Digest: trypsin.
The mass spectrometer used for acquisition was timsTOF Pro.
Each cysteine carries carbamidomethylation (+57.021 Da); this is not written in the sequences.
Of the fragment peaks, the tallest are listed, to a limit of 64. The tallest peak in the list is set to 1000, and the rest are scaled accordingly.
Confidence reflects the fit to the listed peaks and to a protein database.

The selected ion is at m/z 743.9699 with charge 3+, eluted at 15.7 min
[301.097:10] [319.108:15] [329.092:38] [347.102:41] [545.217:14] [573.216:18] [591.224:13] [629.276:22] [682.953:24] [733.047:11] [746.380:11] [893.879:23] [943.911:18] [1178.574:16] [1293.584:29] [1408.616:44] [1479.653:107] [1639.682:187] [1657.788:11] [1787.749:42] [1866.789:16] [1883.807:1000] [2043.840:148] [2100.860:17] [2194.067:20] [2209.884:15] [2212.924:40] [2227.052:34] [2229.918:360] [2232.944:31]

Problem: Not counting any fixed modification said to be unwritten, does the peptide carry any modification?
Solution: No, none to report.

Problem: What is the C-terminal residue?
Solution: K (lysine).

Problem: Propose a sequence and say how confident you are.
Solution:
1) EGCPFCADDRPCFVQEDK | 0.99

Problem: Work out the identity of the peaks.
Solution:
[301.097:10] [?] [319.108:15] [a3] [329.092:38] [b3-H2O] [347.102:41] [b3] [545.217:14] [?] [573.216:18] [b5-H2O] [591.224:13] [b5] [629.276:22] [?] [682.953:24] [?] [733.047:11] [?] [746.380:11] [?] [893.879:23] [y14 2+] [943.911:18] [?] [1178.574:16] [?] [1293.584:29] [y10] [1408.616:44] [y11] [1479.653:107] [y12] [1639.682:187] [y13] [1657.788:11] [?] [1787.749:42] [?] [1866.789:16] [y15-NH3] [1883.807:1000] [y15] [2043.840:148] [y16] [2100.860:17] [y17] [2194.067:20] [?] [2209.884:15] [?] [2212.924:40] [?] [2227.052:34] [?] [2229.918:360] [?] [2232.944:31] [?]

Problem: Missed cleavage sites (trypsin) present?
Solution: No, none.

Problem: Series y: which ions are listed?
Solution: y10, y11, y12, y13, y14, y15, y16 and y17.